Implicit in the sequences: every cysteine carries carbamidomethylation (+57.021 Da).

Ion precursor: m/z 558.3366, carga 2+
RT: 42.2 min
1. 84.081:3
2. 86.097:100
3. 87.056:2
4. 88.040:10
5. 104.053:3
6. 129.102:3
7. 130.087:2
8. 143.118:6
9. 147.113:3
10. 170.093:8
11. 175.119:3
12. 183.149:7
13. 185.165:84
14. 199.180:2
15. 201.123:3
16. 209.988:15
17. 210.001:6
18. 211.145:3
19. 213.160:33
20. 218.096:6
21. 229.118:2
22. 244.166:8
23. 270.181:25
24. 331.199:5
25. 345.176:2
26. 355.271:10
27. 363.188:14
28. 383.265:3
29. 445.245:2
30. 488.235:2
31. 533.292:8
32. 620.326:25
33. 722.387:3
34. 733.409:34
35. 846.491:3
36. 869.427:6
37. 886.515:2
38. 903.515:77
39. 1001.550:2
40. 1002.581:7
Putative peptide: IVGIISGISEK, probability 99%
PTMs: none
Calculated mass: 1114.6598 Da
Precursor mass error: -1.0 ppm
Share of listed intensity explained: 81%
Source protein: PilJ protein (pilJ, P73173)
Protein's organism: Synechocystis sp.
Order not shown by the fragments: G7-I8, S9-E10
Marked peaks: 147.113 -> y1 | 363.188 -> y3 | 533.292 -> y5 | 620.326 -> y6 | 733.409 -> y7 | 846.491 -> y8 | 903.515 -> y9 | 1002.581 -> y10 | 213.160 -> b2 | 270.181 -> b3 | 383.265 -> b4 | 129.102 -> y1-H2O | 130.087 -> y1-NH3 | 345.176 -> y3-H2O | 185.165 -> a2 | 355.271 -> a4 | 201.123 -> int. IS | 84.081 -> immonium K-NH3 | 86.097 -> immonium L/I

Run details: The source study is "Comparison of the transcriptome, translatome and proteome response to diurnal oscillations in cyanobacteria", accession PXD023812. Sample species: Synechocystis sp. PCC 6803 substr. GT-I. Conditions of this sample: strain: PCC 6803 substrain GT-I; material: cells; medium: BG-11; setting: turbidostat photobioreactor, artificial day-night light regime, 7% CO2. Proteins were proteolysed with trypsin. Mass spectrometer: Q Exactive HF. Fragmentation method: HCD.